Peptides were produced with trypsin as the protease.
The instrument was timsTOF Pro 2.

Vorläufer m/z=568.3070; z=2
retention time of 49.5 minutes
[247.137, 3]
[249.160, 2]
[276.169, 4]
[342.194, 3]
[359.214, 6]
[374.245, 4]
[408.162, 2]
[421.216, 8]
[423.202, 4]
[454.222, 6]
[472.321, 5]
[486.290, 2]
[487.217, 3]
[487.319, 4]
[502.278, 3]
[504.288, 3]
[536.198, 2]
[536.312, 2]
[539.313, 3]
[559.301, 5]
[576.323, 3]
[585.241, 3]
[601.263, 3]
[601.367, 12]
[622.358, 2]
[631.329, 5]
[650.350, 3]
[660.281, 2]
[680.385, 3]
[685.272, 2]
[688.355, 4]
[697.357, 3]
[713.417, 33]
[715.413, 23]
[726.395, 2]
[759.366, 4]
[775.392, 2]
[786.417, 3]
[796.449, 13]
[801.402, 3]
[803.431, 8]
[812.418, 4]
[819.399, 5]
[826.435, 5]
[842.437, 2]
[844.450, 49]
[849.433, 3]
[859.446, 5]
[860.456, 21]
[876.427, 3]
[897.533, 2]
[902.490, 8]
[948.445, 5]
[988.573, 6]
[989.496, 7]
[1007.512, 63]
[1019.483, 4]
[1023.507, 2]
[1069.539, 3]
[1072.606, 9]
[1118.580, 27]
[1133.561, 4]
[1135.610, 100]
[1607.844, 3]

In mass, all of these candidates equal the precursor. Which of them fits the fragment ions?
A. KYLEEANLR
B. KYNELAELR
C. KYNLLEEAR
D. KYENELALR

Candidate D, KYENELALR. Matched b and y ions by option: 2 for A, 3 for B, 2 for C and 6 for D.

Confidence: high, 99%
Interpreted peaks:
421.216 b3
472.321 y4
536.198 internal YENE
559.301 prec-H2O²⁺
601.367 y5
715.413 y6
759.366 b6-H2O
826.435 y7-H2O
844.450 y7
989.496 y8-H2O
1007.512 y8
1135.610 prec